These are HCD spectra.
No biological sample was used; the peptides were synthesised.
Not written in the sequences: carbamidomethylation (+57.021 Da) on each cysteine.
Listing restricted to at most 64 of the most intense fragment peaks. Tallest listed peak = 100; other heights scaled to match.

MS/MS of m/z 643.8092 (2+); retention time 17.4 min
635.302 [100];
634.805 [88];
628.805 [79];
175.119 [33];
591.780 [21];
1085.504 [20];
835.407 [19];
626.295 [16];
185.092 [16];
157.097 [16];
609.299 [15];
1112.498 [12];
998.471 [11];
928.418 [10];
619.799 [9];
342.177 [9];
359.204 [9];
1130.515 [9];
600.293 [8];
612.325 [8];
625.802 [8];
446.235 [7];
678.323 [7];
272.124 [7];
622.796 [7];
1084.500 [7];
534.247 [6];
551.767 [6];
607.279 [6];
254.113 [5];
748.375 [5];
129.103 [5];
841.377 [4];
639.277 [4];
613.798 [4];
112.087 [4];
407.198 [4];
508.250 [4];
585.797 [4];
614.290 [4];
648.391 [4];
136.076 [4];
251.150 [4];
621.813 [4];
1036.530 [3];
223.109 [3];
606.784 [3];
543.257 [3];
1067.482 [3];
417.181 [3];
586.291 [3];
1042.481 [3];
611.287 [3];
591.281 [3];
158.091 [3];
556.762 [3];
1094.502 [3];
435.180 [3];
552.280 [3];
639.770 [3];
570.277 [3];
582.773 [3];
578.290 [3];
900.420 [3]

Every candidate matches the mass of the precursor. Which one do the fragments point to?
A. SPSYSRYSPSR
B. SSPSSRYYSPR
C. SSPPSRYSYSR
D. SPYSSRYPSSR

A
Tally of matched b and y ions: 13 for A, 8 for B, 6 for C and 11 for D.

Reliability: firm
Assigned peaks: {"175.119": "y1", "359.204": "y3", "446.235": "y4", "609.299": "y5", "508.250": "y8(2+)", "551.767": "y9(2+)", "600.293": "y10(2+)", "185.092": "b2", "272.124": "b3", "678.323": "b6", "841.377": "b7", "928.418": "b8", "1112.498": "b10", "158.091": "y1-NH3", "342.177": "y3-NH3", "748.375": "y6-NH3", "835.407": "y7-NH3", "998.471": "y8-NH3", "1085.504": "y9-NH3", "543.257": "y9-NH3(2+)", "591.780": "y10-NH3(2+)", "254.113": "b3-H2O", "417.181": "b4-H2O", "157.097": "a2", "900.420": "a8", "1084.500": "a10", "634.805": "p-H2O(2+)", "635.302": "p-NH3(2+)", "112.087": "imm R-NH3", "136.076": "imm Y"}